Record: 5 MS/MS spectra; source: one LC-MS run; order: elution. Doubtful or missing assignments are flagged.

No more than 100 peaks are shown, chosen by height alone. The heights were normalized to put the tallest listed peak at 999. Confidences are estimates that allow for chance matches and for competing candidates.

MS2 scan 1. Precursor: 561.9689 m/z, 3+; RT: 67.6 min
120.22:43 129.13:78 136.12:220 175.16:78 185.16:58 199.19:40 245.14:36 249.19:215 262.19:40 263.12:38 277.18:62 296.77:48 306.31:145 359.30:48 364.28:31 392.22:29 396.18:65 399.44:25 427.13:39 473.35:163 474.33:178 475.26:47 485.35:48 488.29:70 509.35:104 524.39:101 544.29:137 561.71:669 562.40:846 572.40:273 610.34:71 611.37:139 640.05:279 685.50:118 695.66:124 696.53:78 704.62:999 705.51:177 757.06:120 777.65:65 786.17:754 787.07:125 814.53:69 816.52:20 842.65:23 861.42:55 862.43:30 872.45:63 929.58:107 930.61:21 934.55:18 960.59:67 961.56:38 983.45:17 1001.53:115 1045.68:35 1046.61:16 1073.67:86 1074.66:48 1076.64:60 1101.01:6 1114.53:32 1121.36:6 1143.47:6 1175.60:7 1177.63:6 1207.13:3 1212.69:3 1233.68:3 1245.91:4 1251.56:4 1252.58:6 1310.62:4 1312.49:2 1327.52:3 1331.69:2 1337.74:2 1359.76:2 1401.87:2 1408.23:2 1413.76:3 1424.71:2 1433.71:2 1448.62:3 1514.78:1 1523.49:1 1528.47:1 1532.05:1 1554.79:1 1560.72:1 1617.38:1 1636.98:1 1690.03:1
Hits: none found

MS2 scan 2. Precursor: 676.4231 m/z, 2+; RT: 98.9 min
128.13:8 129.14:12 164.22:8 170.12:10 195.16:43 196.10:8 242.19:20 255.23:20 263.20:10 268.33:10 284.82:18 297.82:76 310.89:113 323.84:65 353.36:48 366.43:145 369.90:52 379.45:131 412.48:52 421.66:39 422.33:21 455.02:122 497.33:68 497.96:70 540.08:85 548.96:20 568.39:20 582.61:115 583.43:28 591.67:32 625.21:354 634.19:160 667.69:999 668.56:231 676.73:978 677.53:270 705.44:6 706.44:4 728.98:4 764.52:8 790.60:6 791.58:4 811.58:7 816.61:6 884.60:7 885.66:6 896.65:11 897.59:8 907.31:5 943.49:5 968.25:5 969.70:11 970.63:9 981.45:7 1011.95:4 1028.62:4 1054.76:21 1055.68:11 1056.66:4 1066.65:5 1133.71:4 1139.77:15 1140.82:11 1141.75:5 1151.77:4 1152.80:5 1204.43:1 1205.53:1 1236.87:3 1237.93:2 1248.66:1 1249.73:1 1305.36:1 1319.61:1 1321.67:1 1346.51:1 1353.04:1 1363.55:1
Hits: unassigned

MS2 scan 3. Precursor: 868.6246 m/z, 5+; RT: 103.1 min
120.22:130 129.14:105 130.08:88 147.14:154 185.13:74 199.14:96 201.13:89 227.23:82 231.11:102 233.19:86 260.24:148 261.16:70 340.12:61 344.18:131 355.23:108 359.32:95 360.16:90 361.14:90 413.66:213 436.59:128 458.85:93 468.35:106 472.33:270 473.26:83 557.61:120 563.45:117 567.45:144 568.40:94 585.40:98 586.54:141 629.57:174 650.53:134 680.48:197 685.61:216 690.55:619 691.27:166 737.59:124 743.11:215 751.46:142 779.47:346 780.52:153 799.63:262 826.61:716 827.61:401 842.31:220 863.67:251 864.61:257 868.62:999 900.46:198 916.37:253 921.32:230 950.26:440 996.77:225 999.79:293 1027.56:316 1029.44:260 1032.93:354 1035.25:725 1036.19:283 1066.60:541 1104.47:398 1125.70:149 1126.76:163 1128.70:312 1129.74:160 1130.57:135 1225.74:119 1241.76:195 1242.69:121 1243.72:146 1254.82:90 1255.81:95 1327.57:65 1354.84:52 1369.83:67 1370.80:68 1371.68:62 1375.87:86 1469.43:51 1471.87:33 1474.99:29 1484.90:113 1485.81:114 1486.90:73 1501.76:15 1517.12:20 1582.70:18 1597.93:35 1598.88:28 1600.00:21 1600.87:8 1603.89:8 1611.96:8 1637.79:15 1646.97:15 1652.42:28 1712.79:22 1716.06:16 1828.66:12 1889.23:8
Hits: no reliable match

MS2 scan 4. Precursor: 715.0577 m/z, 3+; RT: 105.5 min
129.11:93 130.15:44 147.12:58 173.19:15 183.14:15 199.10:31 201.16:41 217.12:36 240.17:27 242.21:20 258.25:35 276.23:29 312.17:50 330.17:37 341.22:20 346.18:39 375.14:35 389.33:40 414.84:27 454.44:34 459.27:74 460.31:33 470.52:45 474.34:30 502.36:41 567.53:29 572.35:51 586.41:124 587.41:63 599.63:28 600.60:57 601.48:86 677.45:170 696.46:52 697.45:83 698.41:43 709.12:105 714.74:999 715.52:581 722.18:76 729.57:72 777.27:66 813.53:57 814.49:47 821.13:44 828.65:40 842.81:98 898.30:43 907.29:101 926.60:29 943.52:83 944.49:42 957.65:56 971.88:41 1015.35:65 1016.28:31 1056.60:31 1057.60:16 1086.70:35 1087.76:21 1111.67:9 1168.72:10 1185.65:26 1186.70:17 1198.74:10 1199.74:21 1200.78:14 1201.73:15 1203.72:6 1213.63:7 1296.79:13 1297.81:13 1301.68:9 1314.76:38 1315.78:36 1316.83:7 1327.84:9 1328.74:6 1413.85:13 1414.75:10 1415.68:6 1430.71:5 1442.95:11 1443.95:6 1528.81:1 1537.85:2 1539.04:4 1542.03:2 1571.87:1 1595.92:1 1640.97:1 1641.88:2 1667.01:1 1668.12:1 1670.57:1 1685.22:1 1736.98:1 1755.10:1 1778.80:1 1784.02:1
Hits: no confident match

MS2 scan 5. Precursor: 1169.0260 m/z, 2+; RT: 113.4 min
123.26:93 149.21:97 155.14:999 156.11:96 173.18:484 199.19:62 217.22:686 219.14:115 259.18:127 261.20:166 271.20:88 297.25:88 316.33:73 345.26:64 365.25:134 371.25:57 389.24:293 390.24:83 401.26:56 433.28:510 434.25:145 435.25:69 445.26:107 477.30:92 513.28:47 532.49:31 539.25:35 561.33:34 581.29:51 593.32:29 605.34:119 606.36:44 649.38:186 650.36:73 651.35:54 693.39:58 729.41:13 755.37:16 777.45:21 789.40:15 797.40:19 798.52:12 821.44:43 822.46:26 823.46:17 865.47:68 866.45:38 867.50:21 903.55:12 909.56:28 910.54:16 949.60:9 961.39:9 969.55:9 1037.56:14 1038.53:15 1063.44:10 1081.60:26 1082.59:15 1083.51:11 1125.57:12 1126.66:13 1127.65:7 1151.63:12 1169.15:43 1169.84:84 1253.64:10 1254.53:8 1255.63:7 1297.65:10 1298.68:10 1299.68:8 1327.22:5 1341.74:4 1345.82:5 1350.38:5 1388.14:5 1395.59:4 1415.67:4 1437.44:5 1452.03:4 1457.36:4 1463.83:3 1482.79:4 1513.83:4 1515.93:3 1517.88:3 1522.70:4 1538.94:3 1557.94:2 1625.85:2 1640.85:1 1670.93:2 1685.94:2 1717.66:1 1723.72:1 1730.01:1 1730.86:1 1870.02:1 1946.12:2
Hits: no peptide assigned

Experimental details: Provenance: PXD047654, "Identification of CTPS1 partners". The sample derives from Homo sapiens. The study asks which proteins associate with the CTP synthetase CTPS1. GFP-tagged CTPS1 or GFP alone was stably expressed in CTPS1-knockout HEK293T cells and pulled down with anti-GFP beads for interactor identification by LC-MS/MS, with four independent samples per bait. Sample details: strain: HEK293T; material: cells; extract: GFP-Trap immunoprecipitate, on-bead tryptic digest. Proteins were cut into peptides with trypsin. The spectra come from Orbitrap Fusion, and fragmentation was by HCD. Expect fragment mass errors of up to 0.5 m/z.